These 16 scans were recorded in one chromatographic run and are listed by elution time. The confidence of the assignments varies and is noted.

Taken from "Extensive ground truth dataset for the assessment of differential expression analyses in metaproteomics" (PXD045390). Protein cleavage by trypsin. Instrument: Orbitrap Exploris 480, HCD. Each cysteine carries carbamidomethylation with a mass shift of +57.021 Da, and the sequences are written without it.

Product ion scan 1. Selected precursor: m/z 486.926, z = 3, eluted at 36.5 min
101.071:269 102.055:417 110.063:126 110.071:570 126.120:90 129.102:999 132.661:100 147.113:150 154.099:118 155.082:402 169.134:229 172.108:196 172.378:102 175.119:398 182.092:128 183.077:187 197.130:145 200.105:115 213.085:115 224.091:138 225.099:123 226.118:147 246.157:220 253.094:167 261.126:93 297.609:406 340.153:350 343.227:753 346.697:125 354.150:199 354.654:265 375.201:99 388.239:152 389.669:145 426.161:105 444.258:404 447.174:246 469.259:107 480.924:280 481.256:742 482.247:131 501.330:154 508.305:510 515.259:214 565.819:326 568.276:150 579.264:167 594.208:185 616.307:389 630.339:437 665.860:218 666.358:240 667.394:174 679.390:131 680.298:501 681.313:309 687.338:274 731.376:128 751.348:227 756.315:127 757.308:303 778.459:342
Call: QAEDKSDIAIGRR
Reliability: 99%
Modified residues: none
Monoisotopic mass: 1457.7587 Da
Matched intensity: 41%
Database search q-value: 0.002
Residues the ladder does not order: S6-D7, I8-A9, G11-R12
Assigned peaks:
101.07 a1
102.06 E immonium
172.11 a2
175.12 y1
182.09 b2-18
183.08 b2-17
200.11 b2
343.23 y6^2
388.24 y3
426.16 b4-18
444.26 y8^2
480.92 parent-18^3
481.26 parent-17^3
501.33 y4
508.31 y9^2
565.82 y10^2
630.34 y11^2
665.86 y12^2
666.36 y12^2+i
756.32 b7-18
757.31 b7-17

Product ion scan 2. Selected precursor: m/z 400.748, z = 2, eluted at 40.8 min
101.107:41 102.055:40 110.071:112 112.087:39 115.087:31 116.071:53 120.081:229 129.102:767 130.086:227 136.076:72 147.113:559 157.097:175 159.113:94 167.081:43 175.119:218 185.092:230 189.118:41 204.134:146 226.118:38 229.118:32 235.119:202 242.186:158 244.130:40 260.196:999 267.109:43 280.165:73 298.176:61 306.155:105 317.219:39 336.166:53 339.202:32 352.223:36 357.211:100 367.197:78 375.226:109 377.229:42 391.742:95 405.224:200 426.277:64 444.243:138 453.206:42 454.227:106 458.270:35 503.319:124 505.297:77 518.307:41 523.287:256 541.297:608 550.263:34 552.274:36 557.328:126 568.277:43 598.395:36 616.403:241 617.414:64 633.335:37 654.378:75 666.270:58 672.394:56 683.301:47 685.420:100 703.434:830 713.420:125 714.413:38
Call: PSLKDLK
Reliability: 95%
Modified residues: none
Monoisotopic mass: 799.4804 Da
Matched intensity: 68%
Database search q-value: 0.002
Residues the ladder does not order: none
Assigned peaks:
101.11 K immonium
129.10 y1-18
130.09 y1-17
147.11 y1
157.10 a2
167.08 b2-18
185.09 b2
229.12 int(DL)
242.19 y2-18
244.13 int(KD)
260.20 y2
280.17 b3-18
298.18 b3
352.22 y6^2
357.21 y3-18
375.23 y3
391.74 parent-18^2
444.24 int(SLKD)
503.32 y4
523.29 b5-18
541.30 b5
598.40 y5-18
616.40 y5
654.38 b6
685.42 y6-18
703.43 y6

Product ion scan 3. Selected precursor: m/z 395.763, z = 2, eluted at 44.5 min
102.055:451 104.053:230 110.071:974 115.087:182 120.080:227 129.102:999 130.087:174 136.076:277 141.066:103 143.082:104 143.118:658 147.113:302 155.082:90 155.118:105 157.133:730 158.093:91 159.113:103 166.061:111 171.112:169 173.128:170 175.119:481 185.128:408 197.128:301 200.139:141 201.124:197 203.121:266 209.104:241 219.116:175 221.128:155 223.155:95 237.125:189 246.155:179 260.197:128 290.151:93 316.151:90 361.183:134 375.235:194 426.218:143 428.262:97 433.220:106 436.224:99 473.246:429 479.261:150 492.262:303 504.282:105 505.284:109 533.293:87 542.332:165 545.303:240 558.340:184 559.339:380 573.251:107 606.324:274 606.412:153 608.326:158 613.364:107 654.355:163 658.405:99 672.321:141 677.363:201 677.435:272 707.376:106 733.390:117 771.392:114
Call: LAKFALK
Reliability: 25%
Assigned peaks:
120.08 F immonium
129.10 y1-18
130.09 y1-17
147.11 y1
157.13 a2
185.13 b2
260.20 y2
677.44 y6

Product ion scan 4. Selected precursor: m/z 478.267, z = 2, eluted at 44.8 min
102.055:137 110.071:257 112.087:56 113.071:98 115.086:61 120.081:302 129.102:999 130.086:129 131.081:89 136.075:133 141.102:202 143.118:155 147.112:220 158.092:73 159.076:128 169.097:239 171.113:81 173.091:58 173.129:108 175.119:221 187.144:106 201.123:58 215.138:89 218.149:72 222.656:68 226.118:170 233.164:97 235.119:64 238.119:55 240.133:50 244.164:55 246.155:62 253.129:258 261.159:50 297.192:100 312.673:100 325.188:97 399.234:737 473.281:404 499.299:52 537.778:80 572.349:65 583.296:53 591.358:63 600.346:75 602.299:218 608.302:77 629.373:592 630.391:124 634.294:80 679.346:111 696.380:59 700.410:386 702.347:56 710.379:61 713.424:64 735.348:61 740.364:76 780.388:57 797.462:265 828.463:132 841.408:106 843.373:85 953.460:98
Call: ASPNIGIGAR
Reliability: 70%
Assigned peaks:
112.09 R-17 immonium
131.08 a2
158.09 y1-17
159.08 b2
175.12 y1
238.12 b3-18
246.16 y2
325.19 int(PNI)
399.23 y8^2
473.28 y5
700.41 y7
710.38 b8
797.46 y8

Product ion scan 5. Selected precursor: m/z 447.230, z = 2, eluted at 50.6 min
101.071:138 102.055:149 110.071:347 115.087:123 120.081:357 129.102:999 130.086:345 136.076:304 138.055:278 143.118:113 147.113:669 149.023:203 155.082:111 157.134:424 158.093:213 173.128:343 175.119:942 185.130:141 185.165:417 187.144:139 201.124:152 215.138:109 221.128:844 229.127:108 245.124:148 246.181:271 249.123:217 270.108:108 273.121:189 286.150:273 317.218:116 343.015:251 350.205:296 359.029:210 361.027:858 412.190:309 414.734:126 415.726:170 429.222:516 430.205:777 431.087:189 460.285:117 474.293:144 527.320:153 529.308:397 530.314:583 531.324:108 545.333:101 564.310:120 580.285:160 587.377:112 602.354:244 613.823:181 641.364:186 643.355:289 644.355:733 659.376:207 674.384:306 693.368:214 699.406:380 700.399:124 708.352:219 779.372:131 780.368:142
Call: none found

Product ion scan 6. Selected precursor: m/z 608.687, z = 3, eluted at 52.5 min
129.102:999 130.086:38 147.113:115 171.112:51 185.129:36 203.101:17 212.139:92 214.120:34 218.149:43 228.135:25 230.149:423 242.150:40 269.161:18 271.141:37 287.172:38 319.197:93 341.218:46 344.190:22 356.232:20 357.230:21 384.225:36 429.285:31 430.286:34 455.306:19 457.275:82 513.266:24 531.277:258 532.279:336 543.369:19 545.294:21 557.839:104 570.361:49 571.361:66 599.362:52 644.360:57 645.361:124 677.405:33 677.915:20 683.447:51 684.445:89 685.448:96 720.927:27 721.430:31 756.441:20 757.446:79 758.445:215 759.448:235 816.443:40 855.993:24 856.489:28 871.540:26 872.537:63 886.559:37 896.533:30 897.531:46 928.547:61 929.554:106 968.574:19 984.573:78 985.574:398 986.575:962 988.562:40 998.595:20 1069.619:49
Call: LGAAASPNAGKPKPLYLR
Reliability: 65%
Assigned peaks:
171.11 b2
242.15 b3
356.23 a5
384.23 b5
677.41 y12^2
720.93 y13^2
721.43 y13^2+i
756.44 y14^2
855.99 y17^2
856.49 y17^2+i
886.56 y7
Probably co-isolated: TKGGIIIPDTAK [z=2] - y1 147.11, y2 218.15, b2 230.15, b3 287.17, y3 319.20, b5 457.28, y5 531.28, b6 570.36, y6 644.36, b7 683.45, y7 757.45, y10 984.57

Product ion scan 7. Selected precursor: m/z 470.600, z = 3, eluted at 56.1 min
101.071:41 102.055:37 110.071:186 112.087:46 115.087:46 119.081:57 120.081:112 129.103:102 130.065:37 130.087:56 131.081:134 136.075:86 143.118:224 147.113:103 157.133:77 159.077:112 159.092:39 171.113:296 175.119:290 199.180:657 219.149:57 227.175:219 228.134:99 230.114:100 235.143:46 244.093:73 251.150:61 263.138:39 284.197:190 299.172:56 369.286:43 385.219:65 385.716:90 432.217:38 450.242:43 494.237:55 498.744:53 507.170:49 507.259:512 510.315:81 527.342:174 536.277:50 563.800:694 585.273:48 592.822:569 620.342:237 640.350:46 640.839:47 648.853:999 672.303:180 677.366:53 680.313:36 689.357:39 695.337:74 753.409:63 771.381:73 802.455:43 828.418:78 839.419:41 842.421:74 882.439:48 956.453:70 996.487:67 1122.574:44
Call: no peptide assigned

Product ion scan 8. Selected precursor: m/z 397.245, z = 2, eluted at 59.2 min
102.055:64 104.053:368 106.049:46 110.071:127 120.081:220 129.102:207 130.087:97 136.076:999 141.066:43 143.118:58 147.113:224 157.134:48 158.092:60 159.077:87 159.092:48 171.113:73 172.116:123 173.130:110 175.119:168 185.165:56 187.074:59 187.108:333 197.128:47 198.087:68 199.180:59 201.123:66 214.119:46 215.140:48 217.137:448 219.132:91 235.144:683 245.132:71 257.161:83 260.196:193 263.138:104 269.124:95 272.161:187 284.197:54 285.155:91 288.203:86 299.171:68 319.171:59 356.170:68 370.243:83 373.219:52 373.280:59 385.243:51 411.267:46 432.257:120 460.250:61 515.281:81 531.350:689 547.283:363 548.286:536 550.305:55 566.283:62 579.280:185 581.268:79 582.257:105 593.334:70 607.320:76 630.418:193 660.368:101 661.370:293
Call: YVSALLK
Reliability: 75%
Assigned peaks:
129.10 y1-18
130.09 y1-17
136.08 Y immonium
147.11 y1
235.14 a2
260.20 y2
263.14 b2
272.16 int(SAL)
373.28 y3
385.24 int(SALL)
531.35 y5
630.42 y6

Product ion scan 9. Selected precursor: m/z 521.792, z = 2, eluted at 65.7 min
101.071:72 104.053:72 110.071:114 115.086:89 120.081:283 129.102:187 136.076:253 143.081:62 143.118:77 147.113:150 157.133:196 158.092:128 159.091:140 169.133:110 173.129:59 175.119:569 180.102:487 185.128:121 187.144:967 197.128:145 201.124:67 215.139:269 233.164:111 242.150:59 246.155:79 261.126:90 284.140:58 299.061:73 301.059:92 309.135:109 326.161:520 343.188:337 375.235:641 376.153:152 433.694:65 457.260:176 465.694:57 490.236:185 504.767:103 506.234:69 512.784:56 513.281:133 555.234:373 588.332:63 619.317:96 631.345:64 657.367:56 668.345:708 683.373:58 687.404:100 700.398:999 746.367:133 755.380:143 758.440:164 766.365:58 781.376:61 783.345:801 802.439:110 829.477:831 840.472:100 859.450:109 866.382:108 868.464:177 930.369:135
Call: WRPLDSLR
Reliability: 55%
Assigned peaks:
158.09 y1-17
159.09 W immonium
175.12 y1
326.16 b2-17
343.19 b2
375.24 y3
512.78 parent-18^2
513.28 parent-17^2
668.35 b5
683.37 y6-17
700.40 y6
755.38 b6
840.47 a7
868.46 b7

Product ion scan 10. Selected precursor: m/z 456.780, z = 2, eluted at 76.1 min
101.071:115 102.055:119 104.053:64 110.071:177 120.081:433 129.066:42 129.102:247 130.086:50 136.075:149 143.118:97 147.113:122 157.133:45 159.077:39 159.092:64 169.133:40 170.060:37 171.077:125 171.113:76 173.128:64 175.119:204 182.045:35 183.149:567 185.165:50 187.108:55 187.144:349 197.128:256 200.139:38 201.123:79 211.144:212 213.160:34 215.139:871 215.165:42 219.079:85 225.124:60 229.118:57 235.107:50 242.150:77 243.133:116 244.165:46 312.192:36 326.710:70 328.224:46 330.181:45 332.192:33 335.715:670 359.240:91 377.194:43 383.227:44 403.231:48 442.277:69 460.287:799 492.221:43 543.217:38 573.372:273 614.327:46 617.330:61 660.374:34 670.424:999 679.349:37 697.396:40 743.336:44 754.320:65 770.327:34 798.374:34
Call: ELPITAIR
Reliability: 85%
Modified residues: none
Monoisotopic mass: 911.5440 Da
Matched intensity: 57%
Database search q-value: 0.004
Residues the ladder does not order: E1-L2, A6-I7
Assigned peaks:
102.06 a1
175.12 y1
183.15 int(LP-28)
211.14 int(LP)
215.14 a2
225.12 b2-18
243.13 b2
312.19 a3
326.71 y6-18^2
335.72 y6^2
359.24 y3
383.23 int(PITA)
442.28 y4-18
460.29 y4
573.37 y5
670.42 y6

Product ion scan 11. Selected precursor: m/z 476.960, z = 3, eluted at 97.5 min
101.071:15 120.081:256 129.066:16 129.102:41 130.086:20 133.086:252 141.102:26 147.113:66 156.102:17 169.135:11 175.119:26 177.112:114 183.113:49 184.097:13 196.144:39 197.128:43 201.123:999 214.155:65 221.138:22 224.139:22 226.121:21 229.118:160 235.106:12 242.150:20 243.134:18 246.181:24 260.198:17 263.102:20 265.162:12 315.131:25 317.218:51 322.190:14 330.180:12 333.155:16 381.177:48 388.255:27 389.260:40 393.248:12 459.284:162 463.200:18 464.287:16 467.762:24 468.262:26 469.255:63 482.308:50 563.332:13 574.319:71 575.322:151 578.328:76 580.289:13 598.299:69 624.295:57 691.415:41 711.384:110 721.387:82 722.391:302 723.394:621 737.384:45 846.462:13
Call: unidentified

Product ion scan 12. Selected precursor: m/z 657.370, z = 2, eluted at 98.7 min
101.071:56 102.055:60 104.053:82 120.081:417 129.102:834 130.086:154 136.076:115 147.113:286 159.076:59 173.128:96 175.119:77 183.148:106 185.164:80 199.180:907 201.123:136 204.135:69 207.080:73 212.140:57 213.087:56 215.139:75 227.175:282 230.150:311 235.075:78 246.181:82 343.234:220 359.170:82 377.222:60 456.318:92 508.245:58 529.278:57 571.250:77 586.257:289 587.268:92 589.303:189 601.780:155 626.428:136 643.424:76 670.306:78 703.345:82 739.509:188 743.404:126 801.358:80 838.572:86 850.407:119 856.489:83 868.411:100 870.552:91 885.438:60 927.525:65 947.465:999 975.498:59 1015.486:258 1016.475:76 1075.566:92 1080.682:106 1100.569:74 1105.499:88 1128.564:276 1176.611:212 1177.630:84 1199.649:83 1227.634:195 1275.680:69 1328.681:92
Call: GSSDEVIGILPVK
Reliability: 90%
Modified residues: none
Monoisotopic mass: 1312.7238 Da
Matched intensity: 22%
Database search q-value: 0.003
Residues the ladder does not order: G1-E5, G8-I9
Assigned peaks:
102.06 E immonium
129.10 y1-18
130.09 y1-17
147.11 y1
246.18 y2
343.23 y3
456.32 y4
626.43 y6
670.31 b7-18
739.51 y7
838.57 y8
Probably co-isolated: LLTGERPEPTFLVTKPFNPDMVK [z=4] - b2 227.18, y3 377.22, y5 589.30, y6 703.35, y7 850.41, y8 947.47, y9 1075.57, y10 1176.61, y11 1275.68

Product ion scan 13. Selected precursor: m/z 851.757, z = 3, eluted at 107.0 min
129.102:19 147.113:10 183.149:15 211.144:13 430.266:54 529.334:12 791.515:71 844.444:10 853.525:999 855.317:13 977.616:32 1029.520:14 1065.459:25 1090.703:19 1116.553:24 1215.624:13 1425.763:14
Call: no reliable match

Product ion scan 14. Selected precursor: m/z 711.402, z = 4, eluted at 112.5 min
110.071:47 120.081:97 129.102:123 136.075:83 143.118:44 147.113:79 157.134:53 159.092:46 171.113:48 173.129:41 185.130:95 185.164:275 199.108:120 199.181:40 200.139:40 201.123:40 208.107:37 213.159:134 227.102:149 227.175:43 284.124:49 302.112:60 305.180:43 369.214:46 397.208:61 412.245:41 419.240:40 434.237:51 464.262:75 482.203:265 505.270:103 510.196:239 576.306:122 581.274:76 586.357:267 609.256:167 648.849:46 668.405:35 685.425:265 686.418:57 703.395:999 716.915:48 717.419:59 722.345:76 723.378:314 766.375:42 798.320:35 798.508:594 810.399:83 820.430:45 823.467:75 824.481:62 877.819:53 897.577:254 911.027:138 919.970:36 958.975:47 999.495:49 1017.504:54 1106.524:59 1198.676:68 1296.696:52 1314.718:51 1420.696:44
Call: LVPEGIEGQVPYKGPVSGVIHQLAGGLK
Reliability: 35%
Next best: LVPEGIEGQVPYKGPVSAVVHQLAGGLK 25%
Assigned peaks for the leading candidate:
110.07 H immonium
129.10 y1-18
136.08 Y immonium
147.11 y1
185.16 a2
213.16 b2
412.25 y8^2
686.42 y7
716.92 y15^2
717.42 y15^2+i
823.47 y8
911.03 y18^2

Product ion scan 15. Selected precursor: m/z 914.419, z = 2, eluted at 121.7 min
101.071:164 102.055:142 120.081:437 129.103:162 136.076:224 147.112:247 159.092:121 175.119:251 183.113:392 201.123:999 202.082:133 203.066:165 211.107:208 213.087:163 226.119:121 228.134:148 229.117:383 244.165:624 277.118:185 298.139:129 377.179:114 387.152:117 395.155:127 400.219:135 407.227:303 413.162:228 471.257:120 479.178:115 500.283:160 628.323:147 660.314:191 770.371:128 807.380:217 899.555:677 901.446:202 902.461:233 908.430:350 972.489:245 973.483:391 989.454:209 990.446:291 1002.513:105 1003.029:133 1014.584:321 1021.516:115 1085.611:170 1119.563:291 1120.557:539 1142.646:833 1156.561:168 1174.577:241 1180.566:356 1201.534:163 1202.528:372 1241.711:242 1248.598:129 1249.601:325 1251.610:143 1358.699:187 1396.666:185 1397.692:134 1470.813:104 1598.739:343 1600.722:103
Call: no reliable match
Several fragments fit a peptide of similar m/z: AGVTAAFSGPVDTVASAVGADPSTQILLK [z=3] - y1 147.11, b3 228.13, b5 400.22, b6 471.26, y8 899.56, y9 1014.58, y11 1142.65, b13 1174.58, y12 1241.71, y15 1470.81

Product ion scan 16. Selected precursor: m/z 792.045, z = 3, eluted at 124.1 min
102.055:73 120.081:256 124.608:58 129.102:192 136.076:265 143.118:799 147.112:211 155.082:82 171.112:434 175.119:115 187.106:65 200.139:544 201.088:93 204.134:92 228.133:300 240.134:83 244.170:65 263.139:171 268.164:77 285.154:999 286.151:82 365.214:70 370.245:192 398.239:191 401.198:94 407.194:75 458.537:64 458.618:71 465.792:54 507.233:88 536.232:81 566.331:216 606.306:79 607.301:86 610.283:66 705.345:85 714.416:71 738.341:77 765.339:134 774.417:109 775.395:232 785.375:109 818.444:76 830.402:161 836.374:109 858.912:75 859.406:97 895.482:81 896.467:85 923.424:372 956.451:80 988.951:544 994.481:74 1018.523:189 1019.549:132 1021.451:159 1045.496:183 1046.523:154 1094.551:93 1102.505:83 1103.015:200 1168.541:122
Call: no reliable match